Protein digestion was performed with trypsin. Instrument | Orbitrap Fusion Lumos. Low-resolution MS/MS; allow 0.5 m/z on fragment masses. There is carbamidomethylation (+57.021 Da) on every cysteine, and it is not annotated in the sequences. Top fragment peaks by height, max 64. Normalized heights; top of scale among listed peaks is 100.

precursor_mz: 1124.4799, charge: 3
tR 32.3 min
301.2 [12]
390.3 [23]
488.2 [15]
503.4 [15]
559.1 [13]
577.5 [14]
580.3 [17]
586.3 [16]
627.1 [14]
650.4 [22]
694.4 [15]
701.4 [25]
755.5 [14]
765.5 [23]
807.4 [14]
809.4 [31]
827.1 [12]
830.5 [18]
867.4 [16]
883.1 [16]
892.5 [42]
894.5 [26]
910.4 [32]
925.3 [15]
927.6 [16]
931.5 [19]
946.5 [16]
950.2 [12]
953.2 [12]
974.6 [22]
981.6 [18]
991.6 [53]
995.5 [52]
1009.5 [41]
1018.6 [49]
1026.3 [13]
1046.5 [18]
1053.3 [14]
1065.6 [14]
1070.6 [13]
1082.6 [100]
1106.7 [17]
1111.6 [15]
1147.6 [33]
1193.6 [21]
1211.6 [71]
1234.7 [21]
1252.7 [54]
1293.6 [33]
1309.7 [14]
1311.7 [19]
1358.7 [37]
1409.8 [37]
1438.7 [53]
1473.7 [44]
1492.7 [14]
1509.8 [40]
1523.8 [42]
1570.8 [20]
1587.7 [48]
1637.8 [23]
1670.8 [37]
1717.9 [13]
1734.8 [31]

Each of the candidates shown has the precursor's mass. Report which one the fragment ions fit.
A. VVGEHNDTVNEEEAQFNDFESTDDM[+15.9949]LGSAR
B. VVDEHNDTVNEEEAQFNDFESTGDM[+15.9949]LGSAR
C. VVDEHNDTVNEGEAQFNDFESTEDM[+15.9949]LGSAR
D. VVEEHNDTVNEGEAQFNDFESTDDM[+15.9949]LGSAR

Answer: C
b and y ions that find a matching peak: 8 for A, 15 for B, 28 for C and 8 for D.

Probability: 0.99
Identified fragments: 390.3 [y4], 503.4 [y5], 580.3 [b5], 627.1 [b11++], 650.4 [y6], 694.4 [b6], 755.5 [b14++], 765.5 [y7], 809.4 [b7], 892.5 [b8-H2O], 894.5 [y8], 910.4 [b8], 950.2 [b17++], 981.6 [a9], 991.6 [b9-H2O], 995.5 [y9], 1009.5 [b9], 1082.6 [y10], 1193.6 [y11-H2O], 1211.6 [y11], 1252.7 [b11], 1309.7 [b12], 1358.7 [y12], 1438.7 [b13], 1473.7 [y13], 1492.7 [b14-NH3], 1509.8 [b14], 1570.8 [y14-NH3], 1587.7 [y14], 1637.8 [b15], 1734.8 [y15]